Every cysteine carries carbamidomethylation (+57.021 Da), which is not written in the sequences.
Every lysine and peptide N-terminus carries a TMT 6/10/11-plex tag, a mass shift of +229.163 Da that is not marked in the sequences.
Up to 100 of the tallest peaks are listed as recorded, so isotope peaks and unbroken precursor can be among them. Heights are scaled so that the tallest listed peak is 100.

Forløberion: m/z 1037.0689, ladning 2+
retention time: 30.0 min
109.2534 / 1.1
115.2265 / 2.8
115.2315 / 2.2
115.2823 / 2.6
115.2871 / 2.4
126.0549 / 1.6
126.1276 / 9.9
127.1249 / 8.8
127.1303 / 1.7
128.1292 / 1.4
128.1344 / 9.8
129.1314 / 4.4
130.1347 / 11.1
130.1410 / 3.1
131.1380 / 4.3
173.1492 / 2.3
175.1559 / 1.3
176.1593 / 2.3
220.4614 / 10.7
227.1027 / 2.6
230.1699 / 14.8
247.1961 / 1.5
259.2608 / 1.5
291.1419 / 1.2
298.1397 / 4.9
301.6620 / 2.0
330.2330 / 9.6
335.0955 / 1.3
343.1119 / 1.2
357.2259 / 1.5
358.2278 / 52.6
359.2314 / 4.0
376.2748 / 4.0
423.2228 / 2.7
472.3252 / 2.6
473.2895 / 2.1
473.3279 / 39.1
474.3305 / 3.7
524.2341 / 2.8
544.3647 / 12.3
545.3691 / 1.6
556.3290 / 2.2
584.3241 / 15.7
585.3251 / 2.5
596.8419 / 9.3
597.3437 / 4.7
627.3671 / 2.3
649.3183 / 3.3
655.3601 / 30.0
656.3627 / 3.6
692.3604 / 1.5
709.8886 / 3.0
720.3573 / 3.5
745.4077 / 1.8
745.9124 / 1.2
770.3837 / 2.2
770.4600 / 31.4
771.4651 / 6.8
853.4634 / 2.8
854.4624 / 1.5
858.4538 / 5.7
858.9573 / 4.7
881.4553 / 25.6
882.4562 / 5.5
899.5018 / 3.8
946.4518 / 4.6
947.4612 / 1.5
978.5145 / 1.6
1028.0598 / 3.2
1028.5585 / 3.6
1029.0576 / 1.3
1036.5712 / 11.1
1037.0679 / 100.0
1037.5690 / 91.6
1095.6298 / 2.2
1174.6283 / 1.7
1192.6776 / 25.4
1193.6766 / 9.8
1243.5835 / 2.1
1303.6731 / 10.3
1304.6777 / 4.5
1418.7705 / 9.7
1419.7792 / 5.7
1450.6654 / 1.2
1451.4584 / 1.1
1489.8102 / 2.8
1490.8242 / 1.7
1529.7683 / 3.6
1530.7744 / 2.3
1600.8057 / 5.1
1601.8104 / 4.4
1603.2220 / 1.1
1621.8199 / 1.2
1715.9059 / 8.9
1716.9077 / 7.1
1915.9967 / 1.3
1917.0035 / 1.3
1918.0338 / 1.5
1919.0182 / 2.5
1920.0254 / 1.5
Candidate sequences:
* QPEAPEPPVEPEAPK (confidence 0.99)
Modified residues: only the fixed ones; Elemental formula: C88[13C]8H151N19[15N]2O29; Monoisotopic mass: 2072.1196 Da; Intensity explained: 89%; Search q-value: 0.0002; Protein's organism: Oceanidesulfovibrio marinus
Peak annotations:
y1	376.2748
y2	473.3279
y3	544.3647
y5	770.4600
y6	899.5018
y8	1095.6298
y9	1192.6776
y9^2+	596.8419
y11	1418.7705
y11^2+	709.8886
y12	1489.8102
y12^2+	745.4077
y14	1715.9059
y14^2+	858.4538
b1	358.2278
b3	584.3241
b4	655.3601
b6	881.4553
b7	978.5145
b9	1174.6283
b10	1303.6731
b12	1529.7683
b13	1600.8057
a1	330.2330
a3	556.3290
a4	627.3671
a6	853.4634
parent-18^2+	1028.0598
parent^2+	1037.0679
internal PE	227.1027
internal PEA	298.1397
internal EPPV	423.2228
internal PEAPE	524.2341
internal PEPPVE	649.3183
tag ion	230.1699
reporter	126.1276
reporter	127.1249
reporter	127.1303
reporter	128.1292
reporter	128.1344
reporter	129.1314
reporter	130.1347
reporter	130.1410
reporter	131.1380
b1 iso1	359.2314
y2 iso1	474.3305
y3 iso1	545.3691
b3 iso1	585.3251
y9^2+ iso1	597.3437
b4 iso1	656.3627
y12^2+ iso1	745.9124
y5 iso1	771.4651
a6 iso1	854.4624
y14^2+ iso1	858.9573
b6 iso1	882.4562
parent-18^2+ iso1	1028.5585
parent-18^2+ iso2	1029.0576
parent^2+ iso1	1037.5690
y9 iso1	1193.6766
b10 iso1	1304.6777
y11 iso1	1419.7792
y12 iso1	1490.8242
b12 iso1	1530.7744
b13 iso1	1601.8104
y14 iso1	1716.9077

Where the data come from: The biological source of the sample is Oceanidesulfovibrio marinus. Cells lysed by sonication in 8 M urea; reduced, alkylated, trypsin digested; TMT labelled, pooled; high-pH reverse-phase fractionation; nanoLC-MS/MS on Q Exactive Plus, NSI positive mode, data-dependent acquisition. Recorded for this sample: run type: fraction series; strain: CS1; material: cells. Protease used: trypsin. Spectra were recorded on Q Exactive Plus using HCD fragmentation.